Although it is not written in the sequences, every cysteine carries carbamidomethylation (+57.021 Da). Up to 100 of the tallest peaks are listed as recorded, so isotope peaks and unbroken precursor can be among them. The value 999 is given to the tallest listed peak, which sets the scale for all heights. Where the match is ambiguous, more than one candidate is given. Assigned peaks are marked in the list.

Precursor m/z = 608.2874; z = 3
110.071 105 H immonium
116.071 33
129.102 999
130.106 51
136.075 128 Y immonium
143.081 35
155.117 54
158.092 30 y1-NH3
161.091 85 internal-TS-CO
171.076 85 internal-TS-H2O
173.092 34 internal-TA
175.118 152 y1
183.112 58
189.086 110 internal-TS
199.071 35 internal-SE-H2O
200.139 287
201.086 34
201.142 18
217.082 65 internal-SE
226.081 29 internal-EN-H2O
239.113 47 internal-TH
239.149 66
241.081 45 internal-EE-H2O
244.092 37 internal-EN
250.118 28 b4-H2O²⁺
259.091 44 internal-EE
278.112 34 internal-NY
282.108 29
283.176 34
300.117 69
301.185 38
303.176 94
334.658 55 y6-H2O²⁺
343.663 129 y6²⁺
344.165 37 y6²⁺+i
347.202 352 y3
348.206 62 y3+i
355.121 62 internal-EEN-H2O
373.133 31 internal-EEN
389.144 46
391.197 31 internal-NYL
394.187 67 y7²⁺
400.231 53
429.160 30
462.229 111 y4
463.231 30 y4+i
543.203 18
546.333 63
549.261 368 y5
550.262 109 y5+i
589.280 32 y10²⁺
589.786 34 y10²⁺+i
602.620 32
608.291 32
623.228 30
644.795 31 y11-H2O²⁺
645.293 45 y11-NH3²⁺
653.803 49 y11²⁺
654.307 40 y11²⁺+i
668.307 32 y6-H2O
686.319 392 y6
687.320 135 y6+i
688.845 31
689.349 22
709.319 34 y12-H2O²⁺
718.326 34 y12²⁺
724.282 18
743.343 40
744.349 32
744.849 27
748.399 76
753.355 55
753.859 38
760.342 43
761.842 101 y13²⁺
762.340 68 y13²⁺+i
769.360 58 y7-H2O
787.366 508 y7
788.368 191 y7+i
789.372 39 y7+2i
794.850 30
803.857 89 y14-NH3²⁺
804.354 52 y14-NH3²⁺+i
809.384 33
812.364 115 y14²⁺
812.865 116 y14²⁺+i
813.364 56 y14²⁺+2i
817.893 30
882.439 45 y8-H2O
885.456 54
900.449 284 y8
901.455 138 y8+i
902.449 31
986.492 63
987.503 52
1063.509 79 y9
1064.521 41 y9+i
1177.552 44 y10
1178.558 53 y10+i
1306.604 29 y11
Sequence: [Carbamyl]-RTSEENYLTHSDTAR
ID confidence: probable
Mods: carbamylation on the N-terminus; Calculated mass: 1821.8242 Da; Intensity explained: 66%; Cleavages seen: 13 of 14; From protein: tRNA (adenine(37)-N6)-methyltransferase (TRMO, Q9BU70); Precursor neutral mass: 1821.840 Da

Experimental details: Taxon: Homo sapiens. Tandem mass spectra were obtained by HCD.